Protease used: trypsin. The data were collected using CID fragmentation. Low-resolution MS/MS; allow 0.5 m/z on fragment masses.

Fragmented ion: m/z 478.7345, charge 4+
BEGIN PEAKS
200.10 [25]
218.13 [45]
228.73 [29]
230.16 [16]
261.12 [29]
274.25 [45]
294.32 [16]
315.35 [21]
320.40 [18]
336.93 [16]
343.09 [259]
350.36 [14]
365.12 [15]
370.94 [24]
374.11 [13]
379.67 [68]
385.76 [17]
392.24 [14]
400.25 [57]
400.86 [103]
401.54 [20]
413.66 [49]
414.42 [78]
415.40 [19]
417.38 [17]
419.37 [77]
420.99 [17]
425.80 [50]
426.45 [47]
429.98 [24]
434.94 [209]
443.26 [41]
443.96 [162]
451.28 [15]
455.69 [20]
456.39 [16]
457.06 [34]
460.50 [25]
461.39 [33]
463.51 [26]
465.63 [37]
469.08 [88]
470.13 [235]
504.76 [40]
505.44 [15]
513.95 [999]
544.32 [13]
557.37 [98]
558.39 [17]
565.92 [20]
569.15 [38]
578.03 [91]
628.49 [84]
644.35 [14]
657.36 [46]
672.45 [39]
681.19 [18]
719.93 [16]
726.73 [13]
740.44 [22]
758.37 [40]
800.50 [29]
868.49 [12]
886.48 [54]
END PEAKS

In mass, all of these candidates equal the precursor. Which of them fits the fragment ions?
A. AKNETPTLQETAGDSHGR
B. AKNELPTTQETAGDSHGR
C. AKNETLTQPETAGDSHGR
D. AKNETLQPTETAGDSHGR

It's C: AKNETLTQPETAGDSHGR. In terms of matched b and y ions, the counts are 11 for A, 10 for B, 21 for C and 13 for D.

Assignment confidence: firm
Interpreted peaks: y10++ 513.95; y10+++ 343.09; b8-H2O++ 434.94; b8++ 443.96; y8++ 400.86; y11++ 578.03; y12++ 628.49; b8 886.48; b6 657.36; b4 443.26; b7 758.37; y4++ 228.73; b2 200.10; b7-H2O 740.44